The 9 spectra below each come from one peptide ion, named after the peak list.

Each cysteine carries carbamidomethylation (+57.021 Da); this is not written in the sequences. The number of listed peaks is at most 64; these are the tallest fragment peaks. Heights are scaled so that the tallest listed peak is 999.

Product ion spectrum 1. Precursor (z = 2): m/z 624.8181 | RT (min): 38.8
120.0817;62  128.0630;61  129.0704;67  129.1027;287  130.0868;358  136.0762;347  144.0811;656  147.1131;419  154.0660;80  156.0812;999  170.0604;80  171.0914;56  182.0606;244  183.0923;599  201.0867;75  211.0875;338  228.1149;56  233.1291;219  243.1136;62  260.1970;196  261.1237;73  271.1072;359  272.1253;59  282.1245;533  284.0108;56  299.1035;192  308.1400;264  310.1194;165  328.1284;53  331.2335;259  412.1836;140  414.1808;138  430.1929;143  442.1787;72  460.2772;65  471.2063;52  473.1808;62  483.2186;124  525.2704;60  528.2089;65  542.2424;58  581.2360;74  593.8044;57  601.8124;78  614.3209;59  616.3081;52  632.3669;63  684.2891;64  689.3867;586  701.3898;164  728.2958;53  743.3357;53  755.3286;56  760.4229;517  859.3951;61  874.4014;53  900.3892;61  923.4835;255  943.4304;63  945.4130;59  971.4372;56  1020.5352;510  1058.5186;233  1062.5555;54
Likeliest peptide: (ac)-WPYAGTAEAIK
ID confidence: 0.99
Molecular formula: C59H85N13O17 | Taxon: Homo sapiens
Ion assignments: 147.1131: y_1, 260.1970: y_2, 331.2335: y_3, 460.2772: y_4, 632.3669: y_6, 689.3867: y_7, 760.4229: y_8, 923.4835: y_9, 1020.5352: y_10, 129.1027: y_1-H2O, 130.0868: y_1-NH3, 308.1400: b_2-H2O, 471.2063: b_3-H2O, 542.2424: b_4-H2O, 900.3892: b_8-H2O, 971.4372: b_9-H2O, 616.3081: prec-NH3++, 272.1253: AEA internal, 136.0762: Y immonium

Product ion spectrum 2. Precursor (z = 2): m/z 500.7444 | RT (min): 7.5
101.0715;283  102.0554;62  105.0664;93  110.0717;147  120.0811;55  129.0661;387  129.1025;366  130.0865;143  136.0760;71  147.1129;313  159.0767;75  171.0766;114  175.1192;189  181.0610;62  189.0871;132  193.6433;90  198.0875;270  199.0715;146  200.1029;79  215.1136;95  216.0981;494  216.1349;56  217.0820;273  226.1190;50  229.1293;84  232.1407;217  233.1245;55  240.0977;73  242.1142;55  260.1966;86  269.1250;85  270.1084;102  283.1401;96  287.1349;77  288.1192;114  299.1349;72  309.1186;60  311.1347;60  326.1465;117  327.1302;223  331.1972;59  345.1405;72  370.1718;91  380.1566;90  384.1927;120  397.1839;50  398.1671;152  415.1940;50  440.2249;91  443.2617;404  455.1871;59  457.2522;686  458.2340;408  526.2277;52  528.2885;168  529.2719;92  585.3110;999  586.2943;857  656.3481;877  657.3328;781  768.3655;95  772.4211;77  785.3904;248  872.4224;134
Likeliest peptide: GASQ(deam)AGAPQGR
ID confidence: 0.85
Alternatives: GASQAGAPQ(deam)GR (prob. 0.10)
Molecular formula: C39H65N15O16 | Taxon: Homo sapiens
Ion assignments (top candidate): 175.1192: y_1, 232.1407: y_2, 457.2522: y_4, 528.2885: y_5, 585.3110: y_6, 656.3481: y_7, 785.3904: y_8, 872.4224: y_9, 129.0661: b_2, 216.0981: b_3, 345.1405: b_4, 215.1136: y_2-NH3, 440.2249: y_4-NH3, 768.3655: y_8-NH3, 198.0875: b_3-H2O, 327.1302: b_4-H2O, 398.1671: b_5-H2O, 455.1871: b_6-H2O, 526.2277: b_7-H2O, 101.0715: a_2, 159.0767: AS internal, 189.0871: SQ(deam)-CO internal, 199.0715: SQ(deam)-H2O internal, 200.1029: AGA internal, 217.0820: SQ(deam) internal, 226.1190: PQ internal, 270.1084: ASQ(deam)-H2O internal, 283.1401: PQG internal, 288.1192: ASQ(deam) internal

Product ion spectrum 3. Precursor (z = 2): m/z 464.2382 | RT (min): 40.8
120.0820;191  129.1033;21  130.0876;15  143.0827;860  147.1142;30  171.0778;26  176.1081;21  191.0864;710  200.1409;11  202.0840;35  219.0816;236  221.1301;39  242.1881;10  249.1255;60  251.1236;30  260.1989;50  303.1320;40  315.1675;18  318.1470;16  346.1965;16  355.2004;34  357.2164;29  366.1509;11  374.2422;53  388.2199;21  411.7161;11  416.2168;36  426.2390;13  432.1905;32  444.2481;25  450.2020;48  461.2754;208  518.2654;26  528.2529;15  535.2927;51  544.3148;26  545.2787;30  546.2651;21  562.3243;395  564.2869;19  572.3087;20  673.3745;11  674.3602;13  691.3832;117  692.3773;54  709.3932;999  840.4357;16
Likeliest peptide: SMFTSNLK
ID confidence: 0.99
Molecular formula: C40H66N10O13S | Taxon: Homo sapiens
Ion assignments: 147.1142: y_1, 260.1989: y_2, 374.2422: y_3, 461.2754: y_4, 562.3243: y_5, 709.3932: y_6, 355.2004: y_6++, 840.4357: y_7, 219.0816: b_2, 366.1509: b_3, 129.1033: y_1-H2O, 130.0876: y_1-NH3, 242.1881: y_2-H2O, 357.2164: y_3-NH3, 444.2481: y_4-NH3, 544.3148: y_5-H2O, 691.3832: y_6-H2O, 346.1965: y_6-H2O++, 411.7161: y_7-H2O++, 191.0864: a_2, 202.0840: SN internal, 221.1301: FT-CO internal, 249.1255: FT internal, 303.1320: TSN internal, 315.1675: SNL internal, 416.2168: TSNL internal, 450.2020: FTSN internal, 120.0820: F immonium

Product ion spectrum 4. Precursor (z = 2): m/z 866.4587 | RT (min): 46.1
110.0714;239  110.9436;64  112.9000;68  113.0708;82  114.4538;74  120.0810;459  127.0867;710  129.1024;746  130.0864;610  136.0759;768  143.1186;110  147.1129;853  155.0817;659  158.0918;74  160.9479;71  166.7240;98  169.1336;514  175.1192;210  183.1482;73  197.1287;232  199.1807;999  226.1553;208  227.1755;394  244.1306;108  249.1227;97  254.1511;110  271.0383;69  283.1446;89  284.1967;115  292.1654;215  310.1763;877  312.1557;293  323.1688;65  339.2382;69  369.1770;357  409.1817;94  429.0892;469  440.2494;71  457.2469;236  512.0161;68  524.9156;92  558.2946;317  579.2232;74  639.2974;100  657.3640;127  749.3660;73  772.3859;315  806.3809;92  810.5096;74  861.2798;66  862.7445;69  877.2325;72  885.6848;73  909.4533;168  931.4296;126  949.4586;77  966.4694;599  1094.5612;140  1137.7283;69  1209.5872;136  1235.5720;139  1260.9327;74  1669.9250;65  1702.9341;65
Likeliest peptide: (carb)-LLGPVDKGHDVTFYK
ID confidence: 0.99
Molecular formula: C80H122N20O23 | Taxon: Homo sapiens
Ion assignments: 147.1129: y_1, 310.1763: y_2, 457.2469: y_3, 558.2946: y_4, 657.3640: y_5, 772.3859: y_6, 909.4533: y_7, 966.4694: y_8, 1094.5612: y_9, 1209.5872: y_10, 130.0864: y_1-NH3, 292.1654: y_2-H2O, 949.4586: y_8-NH3, 129.1024: a_1, 127.0867: GP-CO internal, 155.0817: GP internal, 169.1336: PV-CO internal, 197.1287: PV internal, 244.1306: DK internal, 249.1227: TF internal, 254.1511: GPV internal, 312.1557: PVD internal, 369.1770: GPVD internal, 409.1817: GHDV internal, 440.2494: PVDK internal, 110.0714: H immonium, 120.0810: F immonium, 136.0759: Y immonium

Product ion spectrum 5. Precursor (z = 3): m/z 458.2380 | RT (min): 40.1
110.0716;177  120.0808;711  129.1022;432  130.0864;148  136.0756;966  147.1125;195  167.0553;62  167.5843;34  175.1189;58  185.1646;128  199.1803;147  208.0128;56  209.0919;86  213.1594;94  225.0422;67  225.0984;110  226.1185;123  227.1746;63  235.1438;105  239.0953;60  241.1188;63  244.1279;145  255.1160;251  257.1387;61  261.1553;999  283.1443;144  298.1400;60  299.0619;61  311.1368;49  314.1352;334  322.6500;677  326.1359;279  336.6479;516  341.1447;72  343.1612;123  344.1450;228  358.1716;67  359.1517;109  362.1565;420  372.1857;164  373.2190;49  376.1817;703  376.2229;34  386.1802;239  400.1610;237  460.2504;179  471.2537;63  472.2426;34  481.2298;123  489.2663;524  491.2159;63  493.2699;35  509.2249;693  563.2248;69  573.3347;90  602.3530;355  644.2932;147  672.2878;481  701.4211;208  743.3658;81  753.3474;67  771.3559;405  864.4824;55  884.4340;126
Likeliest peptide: HSHFYVIIN(deam)NK
ID confidence: 0.98
Molecular formula: C64H93N17O17 | Taxon: Homo sapiens
Ion assignments: 147.1125: y_1, 261.1553: y_2, 376.1817: y_3, 489.2663: y_4, 602.3530: y_5, 701.4211: y_6, 864.4824: y_7, 225.0984: b_2, 362.1565: b_3, 509.2249: b_4, 255.1160: b_4++, 672.2878: b_5, 336.6479: b_5++, 771.3559: b_6, 386.1802: b_6++, 884.4340: b_7, 129.1022: y_1-H2O, 130.0864: y_1-NH3, 244.1279: y_2-NH3, 358.1716: y_3-H2O, 359.1517: y_3-NH3, 471.2537: y_4-H2O, 472.2426: y_4-NH3, 344.1450: b_3-H2O, 491.2159: b_4-H2O, 753.3474: b_6-H2O, 481.2298: a_4, 644.2932: a_5, 743.3658: a_6, 185.1646: VI-CO internal, 199.1803: II-CO internal, 213.1594: VI internal, 227.1746: II internal, 283.1443: FY-CO internal, 311.1368: FY internal, 343.1612: IN(deam)N internal, 376.2229: YVI internal, 110.0716: H immonium, 120.0808: F immonium, 136.0756: Y immonium

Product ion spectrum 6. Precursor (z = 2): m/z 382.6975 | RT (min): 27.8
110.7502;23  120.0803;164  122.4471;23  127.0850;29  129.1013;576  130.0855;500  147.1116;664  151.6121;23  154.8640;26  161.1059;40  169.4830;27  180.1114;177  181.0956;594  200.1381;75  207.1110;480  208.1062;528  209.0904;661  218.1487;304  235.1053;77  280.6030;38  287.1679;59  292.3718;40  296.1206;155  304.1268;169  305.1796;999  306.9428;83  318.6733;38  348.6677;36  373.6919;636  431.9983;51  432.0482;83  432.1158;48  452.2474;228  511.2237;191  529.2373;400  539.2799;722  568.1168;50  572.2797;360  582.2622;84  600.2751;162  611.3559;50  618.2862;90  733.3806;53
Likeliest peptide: QPSFSAK
ID confidence: 0.99
Molecular formula: C34H53N9O11
Ion assignments: 147.1116: y_1, 218.1487: y_2, 305.1796: y_3, 452.2474: y_4, 539.2799: y_5, 318.6733: y_6++, 618.2862: b_6, 129.1013: y_1-H2O, 130.0855: y_1-NH3, 200.1381: y_2-H2O, 287.1679: y_3-H2O, 208.1062: b_2-H2O, 209.0904: b_2-NH3, 296.1206: b_3-NH3, 529.2373: b_5-H2O, 600.2751: b_6-H2O, 373.6919: prec-H2O++, 207.1110: SF-CO internal, 235.1053: SF internal, 120.0803: F immonium

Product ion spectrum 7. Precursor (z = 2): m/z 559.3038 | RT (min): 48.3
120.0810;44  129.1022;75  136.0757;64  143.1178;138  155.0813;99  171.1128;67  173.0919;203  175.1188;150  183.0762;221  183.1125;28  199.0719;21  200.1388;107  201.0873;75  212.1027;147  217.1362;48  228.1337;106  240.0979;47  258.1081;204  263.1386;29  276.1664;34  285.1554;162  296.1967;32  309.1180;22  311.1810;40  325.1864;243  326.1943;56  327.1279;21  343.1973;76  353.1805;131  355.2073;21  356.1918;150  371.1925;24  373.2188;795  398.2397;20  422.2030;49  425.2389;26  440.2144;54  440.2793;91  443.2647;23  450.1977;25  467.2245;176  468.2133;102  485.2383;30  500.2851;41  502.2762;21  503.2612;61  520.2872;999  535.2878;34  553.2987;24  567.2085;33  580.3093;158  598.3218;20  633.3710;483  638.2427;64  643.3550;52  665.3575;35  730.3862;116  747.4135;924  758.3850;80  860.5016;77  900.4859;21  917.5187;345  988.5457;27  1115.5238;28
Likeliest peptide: EAGLNIFPTR
ID confidence: 0.99
Molecular formula: C50H80N14O15 | Taxon: Homo sapiens
Ion assignments: 175.1188: y_1, 276.1664: y_2, 373.2188: y_3, 520.2872: y_4, 633.3710: y_5, 747.4135: y_6, 860.5016: y_7, 917.5187: y_8, 201.0873: b_2, 258.1081: b_3, 371.1925: b_4, 485.2383: b_5, 598.3218: b_6, 355.2073: y_3-H2O, 356.1918: y_3-NH3, 502.2762: y_4-H2O, 503.2612: y_4-NH3, 730.3862: y_6-NH3, 900.4859: y_8-NH3, 183.0762: b_2-H2O, 240.0979: b_3-H2O, 353.1805: b_4-H2O, 467.2245: b_5-H2O, 468.2133: b_5-NH3, 580.3093: b_6-H2O, 173.0919: a_2, 343.1973: a_4, 143.1178: GL-CO internal, 171.1128: GL internal, 200.1388: LN-CO internal, 228.1337: LN internal, 285.1554: GLN internal, 398.2397: GLNI internal, 120.0810: F immonium

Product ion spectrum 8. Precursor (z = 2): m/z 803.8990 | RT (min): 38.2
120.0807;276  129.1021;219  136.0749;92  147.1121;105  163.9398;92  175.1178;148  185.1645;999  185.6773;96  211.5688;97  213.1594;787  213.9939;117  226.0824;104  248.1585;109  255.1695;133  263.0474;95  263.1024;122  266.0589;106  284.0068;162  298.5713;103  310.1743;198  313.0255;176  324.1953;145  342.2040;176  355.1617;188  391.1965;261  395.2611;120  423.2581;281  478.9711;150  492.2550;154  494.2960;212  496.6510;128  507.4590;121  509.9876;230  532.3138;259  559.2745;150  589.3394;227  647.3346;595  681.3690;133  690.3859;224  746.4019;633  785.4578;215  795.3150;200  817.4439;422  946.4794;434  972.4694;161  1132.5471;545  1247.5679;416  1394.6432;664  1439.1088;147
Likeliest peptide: VIFDGEEAVDAGGVTK
ID confidence: 0.99
Molecular formula: C70H111N17O26 | Taxon: Homo sapiens
Ion assignments: 147.1121: y_1, 248.1585: y_2, 532.3138: y_6, 647.3346: y_7, 746.4019: y_8, 817.4439: y_9, 946.4794: y_10, 1132.5471: y_12, 1247.5679: y_13, 1394.6432: y_14, 213.1594: b_2, 129.1021: y_1-H2O, 185.1645: a_2, 263.1024: FD internal, 120.0807: F immonium

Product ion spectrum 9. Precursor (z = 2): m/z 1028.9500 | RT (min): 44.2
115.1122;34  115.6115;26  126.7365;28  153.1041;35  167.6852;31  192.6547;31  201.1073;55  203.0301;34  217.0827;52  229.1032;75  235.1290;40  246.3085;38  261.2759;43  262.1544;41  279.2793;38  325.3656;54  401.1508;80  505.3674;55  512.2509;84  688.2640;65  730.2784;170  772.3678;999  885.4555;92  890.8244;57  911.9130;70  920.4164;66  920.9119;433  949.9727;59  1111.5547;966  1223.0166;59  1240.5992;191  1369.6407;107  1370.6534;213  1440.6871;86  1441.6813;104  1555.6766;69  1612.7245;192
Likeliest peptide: SEPMGN(deam)AEEPEIPYSYSR
ID confidence: 0.99
Molecular formula: C88H129N21O34S | Taxon: Homo sapiens
Ion assignments: 262.1544: y_2, 512.2509: y_4, 772.3678: y_6, 885.4555: y_7, 1111.5547: y_9, 1240.5992: y_10, 1369.6407: y_11, 1440.6871: y_12, 1555.6766: y_13, 1612.7245: y_14, 920.9119: y_16++, 217.0827: b_2, 688.2640: b_7, 911.9130: y_16-H2O++, 201.1073: PM-CO internal, 229.1032: PM internal, 401.1508: PMGN(deam) internal, 1441.6813: y_12 iso1

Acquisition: The sample derives from Homo sapiens. Proteins were subjected to digestion with trypsin. Peptides were fragmented with HCD.